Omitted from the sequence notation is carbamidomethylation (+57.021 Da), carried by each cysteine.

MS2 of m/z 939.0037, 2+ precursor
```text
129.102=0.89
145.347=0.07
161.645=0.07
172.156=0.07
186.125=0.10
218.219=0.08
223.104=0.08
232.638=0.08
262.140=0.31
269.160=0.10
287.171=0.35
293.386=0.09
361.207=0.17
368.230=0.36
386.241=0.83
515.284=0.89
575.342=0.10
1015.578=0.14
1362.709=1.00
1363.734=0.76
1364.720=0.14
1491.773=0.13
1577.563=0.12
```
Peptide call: TGKVEPSYAQQLTIVDK (90%)
Modifications: none
Chemical formula: C83H137N21O28
Precursor error: -0.7 ppm
Matched intensity: 63%
Cleavages seen: 7 of 16
From protein: Protein 4.1 homolog isoform X1 (LOC113494423, A0A7E5VJS5)
Position in protein: 1985-2001
Taxon: Trichoplusia ni
Observed mass: 1875.993 Da
Residues the ladder does not order: T1-K3, P6-Y8, A9-L12, T13-I14, D16-K17
Explained peaks: 515.284 -> b5, 129.102 -> y1-H2O, 386.241 -> b4, 368.230 -> b4-H2O, 287.171 -> b3, 262.140 -> y2, 361.207 -> y3, 1015.578 -> y9, 1491.773 -> y13, 186.125 -> internal GK, 575.342 -> y5, 269.160 -> b3-H2O

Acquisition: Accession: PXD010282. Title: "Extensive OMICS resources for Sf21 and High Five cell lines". The study covers Spodoptera frugiperda and Trichoplusia ni. Conditions of this sample: strain: High Five; material: cells; extract: tryptic peptides, high pH reversed-phase prefractionated; method: MaxQuant Andromeda peak list, HCD FTMS. Protease used: trypsin. Fragment m/z values are singly charged equivalents where a charge could be assigned, and as recorded otherwise.